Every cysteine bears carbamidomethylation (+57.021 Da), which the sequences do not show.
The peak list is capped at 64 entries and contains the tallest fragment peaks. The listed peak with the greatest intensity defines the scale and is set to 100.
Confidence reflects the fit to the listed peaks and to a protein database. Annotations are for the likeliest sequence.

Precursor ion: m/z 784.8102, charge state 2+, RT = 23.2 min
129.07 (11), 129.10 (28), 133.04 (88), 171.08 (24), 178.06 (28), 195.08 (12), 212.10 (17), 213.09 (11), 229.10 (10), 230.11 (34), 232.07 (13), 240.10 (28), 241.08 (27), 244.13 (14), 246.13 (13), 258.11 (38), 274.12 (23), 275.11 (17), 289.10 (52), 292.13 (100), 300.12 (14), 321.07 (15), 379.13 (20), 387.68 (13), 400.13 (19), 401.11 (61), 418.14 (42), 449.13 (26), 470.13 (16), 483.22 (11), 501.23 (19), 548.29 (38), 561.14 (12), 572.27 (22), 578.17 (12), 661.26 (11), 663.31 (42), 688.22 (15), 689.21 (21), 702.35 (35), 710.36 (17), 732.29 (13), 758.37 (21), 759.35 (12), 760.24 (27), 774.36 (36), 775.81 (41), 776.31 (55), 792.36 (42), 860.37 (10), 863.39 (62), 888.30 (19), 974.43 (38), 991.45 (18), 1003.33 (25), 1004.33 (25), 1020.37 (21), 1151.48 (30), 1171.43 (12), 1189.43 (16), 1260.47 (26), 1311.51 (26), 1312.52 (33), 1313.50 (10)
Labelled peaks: 292.13 -> y2, 548.29 -> y5, 663.31 -> y6, 792.36 -> y7, 863.39 -> y8, 991.45 -> y9, 1151.48 -> y10, 1311.51 -> y11, 258.11 -> b2, 418.14 -> b3, 578.17 -> b4, 274.12 -> y2-H2O, 974.43 -> y9-NH3, 240.10 -> b2-H2O, 241.08 -> b2-NH3, 400.13 -> b3-H2O, 401.11 -> b3-NH3, 561.14 -> b4-NH3, 688.22 -> b5-H2O, 689.21 -> b5-NH3, 760.24 -> b6-NH3, 888.30 -> b7-H2O, 1003.33 -> b8-H2O, 1189.43 -> b10-NH3, 1260.47 -> b11-NH3, 230.11 -> a2, 775.81 -> parent-H2O++, 129.07 -> internal GA, 232.07 -> internal AC, 244.13 -> internal DK, 289.10 -> internal CQ, 321.07 -> internal CC, 449.13 -> internal CCQ, 133.04 -> Imm-C(cam), 776.31 -> parent-H2O++ isotope, 1004.33 -> b8-H2O isotope, 1312.52 -> y11 isotope
Sequences that fit: {"QECCQAEDKGACL": 0.99}
Modifications: only the fixed ones
Monoisotopic mass: 1567.6065 Da
Intensity explained: 72%
Bond coverage: 8 of 12
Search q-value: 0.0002
Taxon: Bos taurus

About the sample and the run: The origin of the sample is Homo sapiens. The enzyme used for digestion was chymotrypsin. The fragmentation method was HCD, and the measurements were made on Orbitrap Eclipse.